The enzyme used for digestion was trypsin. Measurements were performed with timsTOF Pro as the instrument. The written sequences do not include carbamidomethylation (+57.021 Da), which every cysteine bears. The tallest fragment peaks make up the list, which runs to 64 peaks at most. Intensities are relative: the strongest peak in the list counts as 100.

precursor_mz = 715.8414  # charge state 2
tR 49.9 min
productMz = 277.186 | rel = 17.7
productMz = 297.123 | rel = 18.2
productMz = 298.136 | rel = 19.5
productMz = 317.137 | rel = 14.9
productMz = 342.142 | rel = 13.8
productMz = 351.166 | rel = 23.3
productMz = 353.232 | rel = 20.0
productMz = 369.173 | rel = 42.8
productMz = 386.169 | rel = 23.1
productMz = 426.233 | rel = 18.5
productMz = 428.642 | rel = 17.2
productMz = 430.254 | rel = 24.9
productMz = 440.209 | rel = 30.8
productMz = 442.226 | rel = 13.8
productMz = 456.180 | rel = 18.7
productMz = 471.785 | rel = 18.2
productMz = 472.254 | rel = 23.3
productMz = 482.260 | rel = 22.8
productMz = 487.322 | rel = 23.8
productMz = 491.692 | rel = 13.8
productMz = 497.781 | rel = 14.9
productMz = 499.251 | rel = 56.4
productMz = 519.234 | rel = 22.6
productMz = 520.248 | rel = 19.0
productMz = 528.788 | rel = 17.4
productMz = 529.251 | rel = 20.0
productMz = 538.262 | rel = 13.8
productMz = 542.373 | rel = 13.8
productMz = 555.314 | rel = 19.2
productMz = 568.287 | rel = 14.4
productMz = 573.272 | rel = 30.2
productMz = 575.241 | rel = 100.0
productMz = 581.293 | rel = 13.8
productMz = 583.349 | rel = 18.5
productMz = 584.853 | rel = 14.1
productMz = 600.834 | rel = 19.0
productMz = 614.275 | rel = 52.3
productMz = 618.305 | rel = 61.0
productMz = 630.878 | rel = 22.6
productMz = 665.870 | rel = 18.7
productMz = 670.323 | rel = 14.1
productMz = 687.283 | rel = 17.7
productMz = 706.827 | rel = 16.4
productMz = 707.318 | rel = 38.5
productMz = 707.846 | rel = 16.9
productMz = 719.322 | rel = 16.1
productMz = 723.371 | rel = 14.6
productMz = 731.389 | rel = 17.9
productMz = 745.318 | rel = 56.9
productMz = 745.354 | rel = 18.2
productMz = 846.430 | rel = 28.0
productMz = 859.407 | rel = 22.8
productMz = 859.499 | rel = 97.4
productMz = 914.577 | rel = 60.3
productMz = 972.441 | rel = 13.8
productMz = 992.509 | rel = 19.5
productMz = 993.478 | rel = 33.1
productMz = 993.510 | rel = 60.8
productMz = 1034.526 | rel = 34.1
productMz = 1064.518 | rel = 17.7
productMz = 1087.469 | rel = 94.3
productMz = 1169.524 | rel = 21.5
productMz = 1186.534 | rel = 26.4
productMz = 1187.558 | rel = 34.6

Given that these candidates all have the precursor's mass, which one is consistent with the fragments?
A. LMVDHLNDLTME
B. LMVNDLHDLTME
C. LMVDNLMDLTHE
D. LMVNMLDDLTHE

Candidate C: LMVDNLMDLTHE.

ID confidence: 90%
What each peak is: 386.169 [y3] | 442.226 [int. VDNL] | 499.251 [y4] | 573.272 [b5] | 614.275 [y5] | 706.827 [p-H2O^2] | 707.318 [p-NH3^2] | 745.318 [y6] | 972.441 [y8] | 1087.469 [y9] | 1169.524 [y10-NH3] | 1186.534 [y10]